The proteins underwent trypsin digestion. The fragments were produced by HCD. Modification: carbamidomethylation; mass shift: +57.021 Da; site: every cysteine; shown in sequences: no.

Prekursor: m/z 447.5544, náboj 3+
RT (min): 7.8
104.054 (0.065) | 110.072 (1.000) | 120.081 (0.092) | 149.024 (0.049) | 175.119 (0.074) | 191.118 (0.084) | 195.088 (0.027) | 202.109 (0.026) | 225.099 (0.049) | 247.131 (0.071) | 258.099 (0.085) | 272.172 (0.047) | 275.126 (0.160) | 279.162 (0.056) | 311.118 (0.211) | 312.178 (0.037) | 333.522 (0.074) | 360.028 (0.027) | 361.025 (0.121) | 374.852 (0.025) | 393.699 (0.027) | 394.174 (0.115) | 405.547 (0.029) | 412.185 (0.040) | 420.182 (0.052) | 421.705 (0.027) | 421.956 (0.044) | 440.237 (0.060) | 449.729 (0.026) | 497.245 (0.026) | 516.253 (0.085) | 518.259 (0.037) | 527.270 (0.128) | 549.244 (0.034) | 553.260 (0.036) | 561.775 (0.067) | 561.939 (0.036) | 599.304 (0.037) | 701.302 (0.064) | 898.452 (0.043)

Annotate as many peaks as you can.
175.119 = y1, 312.178 = y2, 440.237 = y3, 527.270 = y4, 898.452 = y8, 449.729 = y8++, 518.259 = y9++, 561.775 = y10++, 374.852 = y10+++, 701.302 = b7, 553.260 = y10-NH3++, 191.118 = a2, 195.088 = HG internal, 225.099 = SH internal, 110.072 = imm(H), 120.081 = imm(F)

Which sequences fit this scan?
1) AFSHGSNLSQHR (prob. 99%)